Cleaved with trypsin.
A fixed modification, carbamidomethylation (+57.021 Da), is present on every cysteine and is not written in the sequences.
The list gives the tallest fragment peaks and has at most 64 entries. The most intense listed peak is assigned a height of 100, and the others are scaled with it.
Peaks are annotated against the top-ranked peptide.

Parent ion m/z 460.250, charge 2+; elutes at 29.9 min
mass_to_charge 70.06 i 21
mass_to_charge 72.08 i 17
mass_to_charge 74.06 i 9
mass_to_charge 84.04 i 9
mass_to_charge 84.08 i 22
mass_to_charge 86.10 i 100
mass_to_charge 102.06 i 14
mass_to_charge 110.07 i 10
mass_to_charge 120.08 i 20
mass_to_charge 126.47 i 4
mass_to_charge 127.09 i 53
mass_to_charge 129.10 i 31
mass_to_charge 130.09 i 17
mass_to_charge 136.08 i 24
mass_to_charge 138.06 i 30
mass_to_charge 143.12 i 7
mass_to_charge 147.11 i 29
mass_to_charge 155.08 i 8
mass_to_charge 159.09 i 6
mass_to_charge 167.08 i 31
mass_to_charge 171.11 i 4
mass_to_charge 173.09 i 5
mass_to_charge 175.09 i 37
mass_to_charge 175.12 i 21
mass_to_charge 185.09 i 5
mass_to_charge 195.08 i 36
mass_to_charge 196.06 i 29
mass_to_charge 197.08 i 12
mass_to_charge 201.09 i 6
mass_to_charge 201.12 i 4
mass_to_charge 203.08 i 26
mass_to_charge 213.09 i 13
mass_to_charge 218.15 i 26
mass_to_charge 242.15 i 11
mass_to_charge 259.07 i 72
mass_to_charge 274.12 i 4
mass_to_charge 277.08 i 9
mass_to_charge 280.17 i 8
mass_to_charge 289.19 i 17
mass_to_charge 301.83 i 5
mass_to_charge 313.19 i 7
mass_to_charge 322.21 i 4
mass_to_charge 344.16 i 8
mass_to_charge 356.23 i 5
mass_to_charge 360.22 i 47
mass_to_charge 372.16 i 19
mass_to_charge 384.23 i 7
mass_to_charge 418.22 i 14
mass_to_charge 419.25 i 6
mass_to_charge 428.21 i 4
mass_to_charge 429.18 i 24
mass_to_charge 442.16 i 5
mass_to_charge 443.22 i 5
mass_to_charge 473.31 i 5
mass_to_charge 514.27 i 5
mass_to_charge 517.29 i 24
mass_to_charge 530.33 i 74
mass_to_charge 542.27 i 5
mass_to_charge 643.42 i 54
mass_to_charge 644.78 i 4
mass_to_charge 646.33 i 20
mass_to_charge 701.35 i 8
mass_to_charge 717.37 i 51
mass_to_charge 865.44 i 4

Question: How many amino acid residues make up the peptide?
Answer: The peptide has 9 residues.

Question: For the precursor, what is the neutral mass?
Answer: Neutral mass = 2 × (m/z − 1.00728) = 918.485 Da.

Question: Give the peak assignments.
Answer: y1 +K 147.11, y2 +A 218.15, y3 +A 289.19, y4 +A 360.22, y5 +I 473.31, y6 +G 530.33, y7 +L 643.42, y7^2+ 322.21, b2 +EM[Oxidation] 277.08, y1-18 129.10, y1-17 130.09, y2-17 201.12, b2-64 213.09, b2-18 259.07, b3-18 372.16, b4-18 429.18, b5-18 542.27, a1 102.06, LG-28 internal 143.12, LG internal 171.11, GIA internal 242.15, GIAA internal 313.19, imm(E-18) 84.04, imm(K-17) 84.08, imm(L/I) 86.10

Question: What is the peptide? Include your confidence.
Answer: EM[Oxidation]LGIAAAK
Posterior probability: 99%
Probably co-isolated: AMAEVGWR (2+), giving y1 175.12, b2 203.08, b3 274.12, y3 418.22, y4 517.29, y5 646.33, y6 717.37